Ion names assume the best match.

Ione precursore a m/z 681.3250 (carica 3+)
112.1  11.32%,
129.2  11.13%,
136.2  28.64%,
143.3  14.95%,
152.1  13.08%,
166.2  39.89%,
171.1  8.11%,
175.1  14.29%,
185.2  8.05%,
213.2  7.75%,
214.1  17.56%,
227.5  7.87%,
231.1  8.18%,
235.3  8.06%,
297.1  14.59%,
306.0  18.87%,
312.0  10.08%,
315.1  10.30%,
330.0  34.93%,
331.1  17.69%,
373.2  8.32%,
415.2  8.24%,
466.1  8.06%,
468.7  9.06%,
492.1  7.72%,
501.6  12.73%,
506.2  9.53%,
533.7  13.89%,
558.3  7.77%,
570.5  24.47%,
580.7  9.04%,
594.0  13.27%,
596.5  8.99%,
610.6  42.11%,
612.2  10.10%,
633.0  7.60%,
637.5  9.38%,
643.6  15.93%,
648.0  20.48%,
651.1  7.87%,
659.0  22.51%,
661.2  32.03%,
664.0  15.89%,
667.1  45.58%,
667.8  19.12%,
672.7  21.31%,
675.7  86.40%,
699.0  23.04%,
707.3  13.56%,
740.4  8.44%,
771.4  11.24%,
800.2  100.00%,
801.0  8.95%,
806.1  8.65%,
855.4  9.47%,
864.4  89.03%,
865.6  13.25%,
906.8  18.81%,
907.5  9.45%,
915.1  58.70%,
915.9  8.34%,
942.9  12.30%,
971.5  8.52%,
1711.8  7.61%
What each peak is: 136.2 imm(Y) | 166.2 y2++ | 175.1 y1+ | 214.1 b2+ | 297.1 b3-H2O+ | 315.1 b3+ | 468.7 y7++ | 533.7 y13+++ | 594.0 y9++ | 610.6 y15+++ | 612.2 b6-NH3+ | 643.6 y10++ | 648.0 y16+++ | 707.3 y11++ | 740.4 b7-NH3+ | 771.4 y12++ | 800.2 y13++ | 855.4 y14-H2O++ | 864.4 y14++ | 915.1 y15++ | 971.5 y16++ | 1711.8 b15+
Likeliest peptide: [Carbamyl]-GLTEGQKVSYEMETDRR - 85%
Modified residues: carbamylation on the N-terminus; Molecular formula: C83H136N26O32S; Monoisotopic mass: 2040.9535 Da; Mass error: -0.1 ppm; Matched intensity: 46%; Bond coverage: 11 of 16; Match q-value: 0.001; From protein: Cold-shock protein (cspE, A0A1S1P5F5); Protein positions: 41-57; Protein's organism: Methylorubrum extorquens; Neutral mass: 2040.953 Da; Residues the ladder does not order: S9-Y10, E11-D15

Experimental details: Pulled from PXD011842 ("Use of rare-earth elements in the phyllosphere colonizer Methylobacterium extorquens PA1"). organism=Methylorubrum extorquens PA1. The digest was prepared with trypsin. Which instrument and fragmentation? Orbitrap Fusion and HCD. The fragment scans are low resolution (about ±0.5 m/z).